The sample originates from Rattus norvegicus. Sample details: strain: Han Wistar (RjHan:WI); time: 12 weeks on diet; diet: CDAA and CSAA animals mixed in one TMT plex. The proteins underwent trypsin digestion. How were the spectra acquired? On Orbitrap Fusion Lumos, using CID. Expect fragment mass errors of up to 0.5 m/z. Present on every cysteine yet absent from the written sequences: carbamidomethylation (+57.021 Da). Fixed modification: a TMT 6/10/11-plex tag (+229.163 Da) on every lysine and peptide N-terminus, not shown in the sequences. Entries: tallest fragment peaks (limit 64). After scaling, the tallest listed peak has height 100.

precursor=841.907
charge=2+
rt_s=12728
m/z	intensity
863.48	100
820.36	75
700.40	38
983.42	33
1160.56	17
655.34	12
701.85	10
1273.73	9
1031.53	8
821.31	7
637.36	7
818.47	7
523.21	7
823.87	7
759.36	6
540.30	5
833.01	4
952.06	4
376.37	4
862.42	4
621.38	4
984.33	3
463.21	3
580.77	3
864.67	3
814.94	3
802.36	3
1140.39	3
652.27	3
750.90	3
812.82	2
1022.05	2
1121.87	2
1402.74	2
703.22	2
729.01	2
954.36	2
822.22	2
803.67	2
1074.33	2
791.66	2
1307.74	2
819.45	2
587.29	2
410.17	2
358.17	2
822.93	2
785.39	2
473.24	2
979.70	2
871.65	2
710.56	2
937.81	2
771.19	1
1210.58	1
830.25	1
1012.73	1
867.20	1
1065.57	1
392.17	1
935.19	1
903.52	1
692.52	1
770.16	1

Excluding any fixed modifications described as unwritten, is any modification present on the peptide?
Modifications to report: none.

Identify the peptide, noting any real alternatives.
GGENIYPAELEDF - 99%

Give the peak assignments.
{"y3": 410.17, "y4": 523.21, "y5": 652.27, "b5": 700.40, "y7-18": 802.36, "y7": 820.36, "y7 isotope": 821.31, "precursor-18^2+": 833.01, "b6": 863.48, "b6 isotope": 864.67, "y8": 983.42, "y8 isotope": 984.33, "b8": 1031.53, "b9": 1160.56, "b10": 1273.73, "b11": 1402.74}

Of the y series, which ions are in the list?
y3, y4, y5, y7 and y8.

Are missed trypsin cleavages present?
Zero missed sites.